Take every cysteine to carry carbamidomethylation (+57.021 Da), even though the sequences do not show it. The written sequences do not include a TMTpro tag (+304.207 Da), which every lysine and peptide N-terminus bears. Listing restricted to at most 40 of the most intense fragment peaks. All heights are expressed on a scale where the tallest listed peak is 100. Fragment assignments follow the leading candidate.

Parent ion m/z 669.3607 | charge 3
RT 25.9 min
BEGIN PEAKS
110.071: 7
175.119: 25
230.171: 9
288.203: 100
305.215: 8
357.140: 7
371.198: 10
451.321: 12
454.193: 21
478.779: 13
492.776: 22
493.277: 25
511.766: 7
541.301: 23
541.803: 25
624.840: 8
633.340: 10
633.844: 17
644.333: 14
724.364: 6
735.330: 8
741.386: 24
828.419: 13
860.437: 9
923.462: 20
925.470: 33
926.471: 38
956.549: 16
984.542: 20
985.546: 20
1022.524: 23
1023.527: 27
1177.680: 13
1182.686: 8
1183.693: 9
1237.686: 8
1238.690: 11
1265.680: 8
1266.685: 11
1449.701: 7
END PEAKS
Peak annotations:
y1	175.119
y2	288.203
cleaved tag	305.215
int. PSGD	357.140
y7++	371.198
int. PPSGD	454.193
b6++	492.776
b6++ isotope	493.277
y10++	511.766
b7++	541.301
b7++ isotope	541.803
b9++	633.340
y6	644.333
y7-NH3	724.364
y7	741.386
y8	828.419
y9	925.470
y9 isotope	926.471
a6	956.549
b6	984.542
b6 isotope	985.546
y10	1022.524
y10 isotope	1023.527
a9	1237.686
a9 isotope	1238.690
b9	1265.680
b9 isotope	1266.685
Ranking:
- PRPEAEPPSPPSGDLR (fairly high)
PTMs: only the fixed ones
Formula: C81[13C]7H141N23[15N]2O28
Mass error: +2.5 ppm
Share of listed intensity explained: 80%
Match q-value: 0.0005
Protein: TBC1 domain family member 22A (TBC1D22A, Q8WUA7)
Observed mass: 2005.060 Da
Residues whose order the peaks leave open: P1-E6, P11-D14

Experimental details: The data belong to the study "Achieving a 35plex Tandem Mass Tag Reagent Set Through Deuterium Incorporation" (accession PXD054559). Sample species: Homo sapiens. Recorded for this sample: material: cells. Proteins were proteolysed with trypsin. Fragmentation used: HCD.